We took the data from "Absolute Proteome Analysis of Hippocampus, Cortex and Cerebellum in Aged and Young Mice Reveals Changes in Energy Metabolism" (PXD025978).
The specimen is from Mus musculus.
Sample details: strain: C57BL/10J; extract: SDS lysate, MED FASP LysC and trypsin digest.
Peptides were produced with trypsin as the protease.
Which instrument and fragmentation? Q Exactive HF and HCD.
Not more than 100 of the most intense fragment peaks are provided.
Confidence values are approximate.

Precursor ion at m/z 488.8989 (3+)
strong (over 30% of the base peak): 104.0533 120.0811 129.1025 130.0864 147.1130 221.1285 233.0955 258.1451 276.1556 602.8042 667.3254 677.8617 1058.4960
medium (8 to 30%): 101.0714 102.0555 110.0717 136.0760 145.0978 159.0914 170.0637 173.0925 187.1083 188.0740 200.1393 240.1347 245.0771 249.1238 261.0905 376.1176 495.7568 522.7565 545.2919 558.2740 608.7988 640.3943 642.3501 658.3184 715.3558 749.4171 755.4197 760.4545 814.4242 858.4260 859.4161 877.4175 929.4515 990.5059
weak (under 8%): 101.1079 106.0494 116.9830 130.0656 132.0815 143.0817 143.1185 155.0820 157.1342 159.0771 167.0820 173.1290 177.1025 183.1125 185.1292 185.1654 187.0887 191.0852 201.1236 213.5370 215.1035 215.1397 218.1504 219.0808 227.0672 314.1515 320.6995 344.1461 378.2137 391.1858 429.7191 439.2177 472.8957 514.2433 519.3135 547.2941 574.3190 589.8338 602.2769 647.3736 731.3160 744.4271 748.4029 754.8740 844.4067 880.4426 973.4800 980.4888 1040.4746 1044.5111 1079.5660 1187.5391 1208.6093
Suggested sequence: MEDVIARMQDEK
ID confidence: firm
Elemental formula: C59H101N17O22S2; Calculated monoisotopic mass: 1463.6748 Da; Precursor error: +0.0 ppm; Share of listed intensity explained: 47%; Measured neutral mass: 1463.675 Da; Residues whose order the peaks leave open: A6-Q9
Identified fragments: 104.0533 imm M, 129.1025 y1-H2O, 147.1130 y1, 276.1556 y2, 258.1451 y2-H2O, 233.0955 a2, 602.8042 y10++, 667.3254 y11++, 130.0864 y1-NH3, 877.4175 y7, 990.5059 y8, 545.2919 y9++, 261.0905 b2, 102.0555 imm E, 101.0714 imm Q, 495.7568 y8++, 658.3184 y11-H2O++, 859.4161 y7-H2O, 376.1176 b3, 344.1461 internal EDV, 439.2177 y7++, 391.1858 y3, 973.4800 y8-NH3, 187.0887 y3-H2O++, 101.1079 imm K